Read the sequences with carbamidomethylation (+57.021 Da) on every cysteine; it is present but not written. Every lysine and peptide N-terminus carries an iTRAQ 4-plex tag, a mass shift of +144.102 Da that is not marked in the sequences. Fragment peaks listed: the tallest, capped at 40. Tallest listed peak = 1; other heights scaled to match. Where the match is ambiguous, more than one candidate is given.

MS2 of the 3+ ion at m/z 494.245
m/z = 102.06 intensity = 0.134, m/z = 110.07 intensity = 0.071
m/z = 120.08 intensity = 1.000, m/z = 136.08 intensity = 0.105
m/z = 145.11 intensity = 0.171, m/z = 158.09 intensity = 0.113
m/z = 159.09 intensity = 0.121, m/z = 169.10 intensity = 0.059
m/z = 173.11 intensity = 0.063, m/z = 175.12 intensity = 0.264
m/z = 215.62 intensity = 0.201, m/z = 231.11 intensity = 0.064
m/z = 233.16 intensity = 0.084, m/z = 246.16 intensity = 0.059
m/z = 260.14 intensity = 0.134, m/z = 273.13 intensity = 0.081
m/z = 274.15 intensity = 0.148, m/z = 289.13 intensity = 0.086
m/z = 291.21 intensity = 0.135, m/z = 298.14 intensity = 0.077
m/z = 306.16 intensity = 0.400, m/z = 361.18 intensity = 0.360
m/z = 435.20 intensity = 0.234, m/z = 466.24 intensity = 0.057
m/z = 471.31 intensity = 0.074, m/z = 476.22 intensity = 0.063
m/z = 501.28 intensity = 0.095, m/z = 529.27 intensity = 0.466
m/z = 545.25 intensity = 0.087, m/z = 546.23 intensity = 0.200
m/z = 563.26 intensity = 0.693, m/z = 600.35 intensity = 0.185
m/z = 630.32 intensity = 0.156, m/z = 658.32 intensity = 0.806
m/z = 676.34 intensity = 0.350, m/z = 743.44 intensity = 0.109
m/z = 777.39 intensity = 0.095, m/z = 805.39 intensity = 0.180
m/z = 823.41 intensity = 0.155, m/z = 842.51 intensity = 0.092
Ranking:
1. ESPAEFLQEMR 99%
Molecular formula: C61[13C]3H101N16[15N]O21S
Calculated mass: 1479.7150 Da
Share of listed intensity explained: 81%
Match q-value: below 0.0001
Neutral mass: 1479.713 Da
Marked peaks: [(102.06, "imm(E)"), (120.08, "imm(F)"), (145.11, "intact tag"), (158.09, "y1-NH3+"), (169.10, "int PA"), (175.12, "y1+"), (246.16, "a1+"), (273.13, "y4-H2O++"), (274.15, "b1+"), (289.13, "y2-NH3+"), (298.14, "int PAE"), (306.16, "y2+"), (361.18, "b2+"), (435.20, "y3+"), (501.28, "a4+"), (529.27, "b4+"), (545.25, "y4-H2O+"), (546.23, "y4-NH3+"), (563.26, "y4+"), (630.32, "a5+"), (658.32, "b5+"), (676.34, "y5+"), (777.39, "a6+"), (805.39, "b6+"), (823.41, "y6+")]

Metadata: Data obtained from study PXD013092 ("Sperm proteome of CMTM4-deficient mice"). Taxonomy: Mus musculus. Sample details: material: sperm; itraq mix: Cmtm4 knockout and wild type. Enzyme used for proteolysis: trypsin. Acquired on Q Exactive.